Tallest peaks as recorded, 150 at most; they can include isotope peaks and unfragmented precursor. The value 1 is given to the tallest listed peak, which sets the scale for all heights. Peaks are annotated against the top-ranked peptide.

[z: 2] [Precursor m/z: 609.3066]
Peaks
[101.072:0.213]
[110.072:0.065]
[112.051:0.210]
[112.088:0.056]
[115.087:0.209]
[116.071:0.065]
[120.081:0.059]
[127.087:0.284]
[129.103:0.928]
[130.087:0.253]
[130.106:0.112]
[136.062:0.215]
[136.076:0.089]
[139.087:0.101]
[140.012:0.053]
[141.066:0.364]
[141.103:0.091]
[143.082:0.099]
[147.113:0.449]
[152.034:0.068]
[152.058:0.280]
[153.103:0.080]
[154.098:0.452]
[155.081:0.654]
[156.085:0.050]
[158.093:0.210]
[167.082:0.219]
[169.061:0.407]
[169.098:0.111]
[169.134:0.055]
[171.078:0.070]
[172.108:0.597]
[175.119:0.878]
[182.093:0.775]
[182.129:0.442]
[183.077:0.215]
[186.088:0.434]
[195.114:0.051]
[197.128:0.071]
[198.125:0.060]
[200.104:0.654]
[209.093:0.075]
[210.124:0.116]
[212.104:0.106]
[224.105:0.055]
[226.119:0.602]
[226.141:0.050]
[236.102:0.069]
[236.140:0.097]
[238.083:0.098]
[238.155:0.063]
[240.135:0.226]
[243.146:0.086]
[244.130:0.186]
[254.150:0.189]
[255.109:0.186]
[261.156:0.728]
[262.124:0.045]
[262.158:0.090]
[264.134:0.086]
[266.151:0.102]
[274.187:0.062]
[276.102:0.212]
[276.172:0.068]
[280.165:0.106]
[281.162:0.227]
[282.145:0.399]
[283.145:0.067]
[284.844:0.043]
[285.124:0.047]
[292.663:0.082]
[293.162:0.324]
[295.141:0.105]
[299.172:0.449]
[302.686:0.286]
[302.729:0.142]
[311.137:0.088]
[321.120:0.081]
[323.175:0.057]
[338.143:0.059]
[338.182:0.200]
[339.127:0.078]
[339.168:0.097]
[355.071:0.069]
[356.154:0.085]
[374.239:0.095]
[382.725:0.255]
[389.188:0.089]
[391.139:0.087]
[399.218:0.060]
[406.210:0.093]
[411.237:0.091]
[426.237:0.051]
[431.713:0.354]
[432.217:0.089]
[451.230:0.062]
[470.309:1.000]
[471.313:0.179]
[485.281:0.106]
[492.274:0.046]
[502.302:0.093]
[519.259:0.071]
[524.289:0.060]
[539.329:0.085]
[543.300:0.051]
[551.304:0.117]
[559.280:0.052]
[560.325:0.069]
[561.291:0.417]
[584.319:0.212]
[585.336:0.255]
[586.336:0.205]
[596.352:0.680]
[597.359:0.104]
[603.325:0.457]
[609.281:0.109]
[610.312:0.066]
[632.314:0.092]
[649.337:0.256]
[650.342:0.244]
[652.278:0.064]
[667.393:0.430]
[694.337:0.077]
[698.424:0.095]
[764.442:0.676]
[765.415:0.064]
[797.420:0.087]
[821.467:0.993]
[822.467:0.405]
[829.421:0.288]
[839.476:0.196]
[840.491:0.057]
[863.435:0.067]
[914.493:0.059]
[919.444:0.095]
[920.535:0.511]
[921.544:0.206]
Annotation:
m/z 101.072: a1
m/z 112.088: imm R-17
m/z 127.087: GP-28 internal
m/z 141.103: PA-28 internal
m/z 155.081: GP internal
m/z 156.085: GP internal M+1
m/z 158.093: y1-17
m/z 169.098: PA internal
m/z 169.134: PV-28 internal
m/z 172.108: a2
m/z 175.119: y1
m/z 182.093: b2-18
m/z 183.077: b2-17
m/z 197.128: PV internal
m/z 200.104: b2
m/z 226.119: GPA internal
m/z 254.150: VGP internal
m/z 274.187: y2
m/z 281.162: b3-18
m/z 282.145: b3-17
m/z 299.172: b3
m/z 338.182: b4-18
m/z 339.168: b4-17
m/z 382.725: y8-98^2
m/z 411.237: y9-98^2
m/z 431.713: y8^2
m/z 432.217: y8^2 M+1
m/z 470.309: y4
m/z 471.313: y4 M+1
m/z 524.289: b6
m/z 539.329: y5-98
m/z 560.325: precursor-98^2
m/z 596.352: y6-98
m/z 597.359: y6-98 M+1
m/z 667.393: y7-98
m/z 694.337: y6
m/z 764.442: y8-98
m/z 821.467: y9-98
m/z 822.467: y9-98 M+1
m/z 919.444: y9
m/z 920.535: y10-98
m/z 921.544: y10-98 M+1
Putative peptide: QAVGPAGS[Phospho]PVVR
Chance of being right: 99%
Competing matches: none
Elemental formula: C49H85N16O18P
Theoretical neutral mass: 1216.5965 Da
Precursor mass error: +1.7 ppm
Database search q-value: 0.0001
Protein match: Uncharacterized protein (NCU05265, Q7S8C0)
Residues: 377-388

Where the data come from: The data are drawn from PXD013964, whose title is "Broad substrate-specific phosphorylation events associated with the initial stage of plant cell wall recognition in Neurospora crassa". This one is from Neurospora crassa. The proteins had been digested by trypsin. Data acquired on Q Exactive.